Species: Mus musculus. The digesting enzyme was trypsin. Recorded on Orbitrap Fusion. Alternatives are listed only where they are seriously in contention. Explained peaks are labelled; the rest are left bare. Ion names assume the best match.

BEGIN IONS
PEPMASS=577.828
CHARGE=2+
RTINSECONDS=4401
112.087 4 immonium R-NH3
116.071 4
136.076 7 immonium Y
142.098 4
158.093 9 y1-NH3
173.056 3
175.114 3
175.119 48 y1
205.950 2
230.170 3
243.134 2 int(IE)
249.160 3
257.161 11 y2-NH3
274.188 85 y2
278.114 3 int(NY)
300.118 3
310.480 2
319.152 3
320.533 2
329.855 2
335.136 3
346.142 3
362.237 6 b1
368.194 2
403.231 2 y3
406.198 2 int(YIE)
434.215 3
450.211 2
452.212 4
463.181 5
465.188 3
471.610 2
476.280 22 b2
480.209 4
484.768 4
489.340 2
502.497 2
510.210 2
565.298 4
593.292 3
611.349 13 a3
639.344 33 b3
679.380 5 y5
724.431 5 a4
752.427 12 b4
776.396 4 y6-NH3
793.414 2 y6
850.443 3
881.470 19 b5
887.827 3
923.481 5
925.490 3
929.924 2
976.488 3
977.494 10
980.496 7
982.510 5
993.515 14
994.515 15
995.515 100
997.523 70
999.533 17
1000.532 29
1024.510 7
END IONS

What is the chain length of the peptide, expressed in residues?
The peptide is 7 residues long.

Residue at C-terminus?
Arginine, written R.

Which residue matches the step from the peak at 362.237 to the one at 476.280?
Here the gap is 114.043, a match for asparagine (N) with its residue mass of 114.043.

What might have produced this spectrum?
[+304.2071]-GNYIEVR - 99%

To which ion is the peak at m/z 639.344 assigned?
m/z 639.344: b3, the first 3 residues (GNY), charge 1+.

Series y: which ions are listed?
y1, y2, y3, y5 and y6.